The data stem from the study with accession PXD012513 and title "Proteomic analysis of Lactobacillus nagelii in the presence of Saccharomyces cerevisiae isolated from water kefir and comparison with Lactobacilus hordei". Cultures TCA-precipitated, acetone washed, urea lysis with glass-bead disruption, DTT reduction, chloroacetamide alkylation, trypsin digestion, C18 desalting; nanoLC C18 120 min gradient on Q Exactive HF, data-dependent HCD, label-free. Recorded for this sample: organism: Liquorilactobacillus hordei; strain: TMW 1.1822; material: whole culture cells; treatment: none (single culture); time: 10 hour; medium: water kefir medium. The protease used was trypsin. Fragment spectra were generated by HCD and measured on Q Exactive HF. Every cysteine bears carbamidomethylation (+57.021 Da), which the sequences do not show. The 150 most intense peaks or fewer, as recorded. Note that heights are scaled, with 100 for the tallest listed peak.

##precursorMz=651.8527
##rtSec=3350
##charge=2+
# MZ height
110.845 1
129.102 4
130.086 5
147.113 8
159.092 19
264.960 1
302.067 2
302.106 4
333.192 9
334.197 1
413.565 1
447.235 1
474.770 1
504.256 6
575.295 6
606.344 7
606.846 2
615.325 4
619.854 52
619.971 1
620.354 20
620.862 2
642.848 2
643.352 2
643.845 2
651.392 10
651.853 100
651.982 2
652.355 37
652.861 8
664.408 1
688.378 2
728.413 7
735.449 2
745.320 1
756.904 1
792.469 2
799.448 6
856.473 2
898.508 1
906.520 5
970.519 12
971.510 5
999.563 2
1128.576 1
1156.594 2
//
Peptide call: M[Oxidation]RTPIIAGNWK
How sure: 0.99
Modified residues: oxidation on M1
Precursor error: -0.4 ppm
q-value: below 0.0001
Measured neutral mass: 1301.691 Da
Order not fixed by the main ion series: M1-R2, P4-I5
Peaks accounted for: 129.102 [y1-H2O]; 130.086 [y1-NH3]; 147.113 [y1]; 159.092 [imm W]; 333.192 [y2]; 334.197 [y2 M+1]; 447.235 [y3]; 504.256 [y4]; 575.295 [y5]; 615.325 [b5]; 619.854 [parent-CH4SO²⁺]; 620.354 [parent-CH4SO²⁺ M+1]; 642.848 [parent-H2O²⁺]; 643.352 [parent-H2O²⁺ M+1]; 651.853 [parent²⁺]; 652.355 [parent²⁺ M+1]; 652.861 [parent²⁺ M+2]; 688.378 [y6]; 728.413 [b6]; 735.449 [b7-CH4SO]; 792.469 [b8-CH4SO]; 799.448 [b7]; 856.473 [b8]; 898.508 [y8]; 906.520 [b9-CH4SO]; 970.519 [b9]; 999.563 [y9]; 1156.594 [b10]